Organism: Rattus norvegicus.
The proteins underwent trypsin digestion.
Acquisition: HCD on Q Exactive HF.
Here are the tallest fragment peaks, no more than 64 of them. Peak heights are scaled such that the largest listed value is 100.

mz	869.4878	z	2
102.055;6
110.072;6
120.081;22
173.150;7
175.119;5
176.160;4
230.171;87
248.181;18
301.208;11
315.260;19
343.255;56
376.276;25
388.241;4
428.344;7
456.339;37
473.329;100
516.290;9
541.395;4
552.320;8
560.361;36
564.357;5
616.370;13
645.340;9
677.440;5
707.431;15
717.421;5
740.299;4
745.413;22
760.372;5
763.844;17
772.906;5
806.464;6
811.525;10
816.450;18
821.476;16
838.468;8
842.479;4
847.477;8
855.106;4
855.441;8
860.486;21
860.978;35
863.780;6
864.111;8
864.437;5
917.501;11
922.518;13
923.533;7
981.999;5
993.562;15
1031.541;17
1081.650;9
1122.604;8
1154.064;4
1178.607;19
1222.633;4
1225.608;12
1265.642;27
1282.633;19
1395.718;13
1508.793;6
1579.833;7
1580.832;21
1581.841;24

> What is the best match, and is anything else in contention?
[+229.1629]-LIC[+57.0215]EATNFSPK[+229.1629] (0.99)

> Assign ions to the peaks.
376.276 = y1 +K[+229.1629]; 473.329 = y2 +P; 560.361 = y3 +S; 707.431 = y4 +F; 821.476 = y5 +N; 922.518 = y6 +T; 993.562 = y7 +A; 1122.604 = y8 +E; 1282.633 = y9 +C[+57.0215]; 1395.718 = y10 +I; 343.255 = b1 +[+229.1629]-L; 456.339 = b2 +I; 616.370 = b3 +C[+57.0215]; 745.413 = b4 +E; 816.450 = b5 +A; 917.501 = b6 +T; 1031.541 = b7 +N; 1178.607 = b8 +F; 1265.642 = b9 +S; 315.260 = a1; 428.344 = a2; 717.421 = a4; 860.486 = parent-H2O^2; 860.978 = parent-NH3^2; 102.055 = imm. E; 120.081 = imm. F; 230.171 = whole tag

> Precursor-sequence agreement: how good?
Expected m/z 869.4841; deviation +4.2 ppm.

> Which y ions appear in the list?
y1, y2, y3, y4, y5, y6, y7, y8, y9 and y10.